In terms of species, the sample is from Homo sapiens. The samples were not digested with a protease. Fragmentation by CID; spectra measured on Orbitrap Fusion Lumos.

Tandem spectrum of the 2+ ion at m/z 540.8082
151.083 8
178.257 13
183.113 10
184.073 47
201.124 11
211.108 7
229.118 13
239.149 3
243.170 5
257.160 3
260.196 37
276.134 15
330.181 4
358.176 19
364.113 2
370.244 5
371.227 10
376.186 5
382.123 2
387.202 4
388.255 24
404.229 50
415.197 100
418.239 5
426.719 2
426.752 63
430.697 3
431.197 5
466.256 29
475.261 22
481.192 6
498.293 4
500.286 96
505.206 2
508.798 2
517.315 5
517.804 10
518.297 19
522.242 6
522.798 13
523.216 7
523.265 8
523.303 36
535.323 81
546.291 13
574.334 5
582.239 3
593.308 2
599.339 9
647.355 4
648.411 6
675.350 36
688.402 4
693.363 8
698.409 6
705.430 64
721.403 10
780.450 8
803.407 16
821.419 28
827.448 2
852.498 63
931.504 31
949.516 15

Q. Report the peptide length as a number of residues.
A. It has 9 residues.

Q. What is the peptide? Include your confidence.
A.
- EVFGLFQKL, confident

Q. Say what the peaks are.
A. 415.197 (b4-H2O) | 535.323 (y4) | 705.430 (y6) | 852.498 (y7) | 426.752 (y7^2) | 404.229 (int. FQK) | 260.196 (y2) | 675.350 (b6-H2O) | 931.504 (b8-H2O) | 466.256 (b8-H2O^2) | 821.419 (b7) | 388.255 (y3) | 475.261 (b8^2) | 358.176 (b3-H2O) | 518.297 (y4-NH3) | 803.407 (b7-H2O) | 276.134 (int. FQ) | 949.516 (b8) | 229.118 (b2) | 546.291 (b5) | 201.124 (a2) | 371.227 (y3-NH3) | 693.363 (b6) | 211.108 (b2-H2O) | 648.411 (y5) | 370.244 (y3-H2O) | 376.186 (b3) | 243.170 (y2-NH3) | 418.239 (y7-NH3^2) | 517.315 (y4-H2O) | 688.402 (y6-NH3) | 257.160 (int. QK)

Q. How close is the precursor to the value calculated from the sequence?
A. The calculated m/z is 540.8080, so the error is +0.3 ppm.

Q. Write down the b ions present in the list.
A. b2, b3, b5, b6, b7 and b8.

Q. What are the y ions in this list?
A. y2, y3, y4, y5, y6 and y7.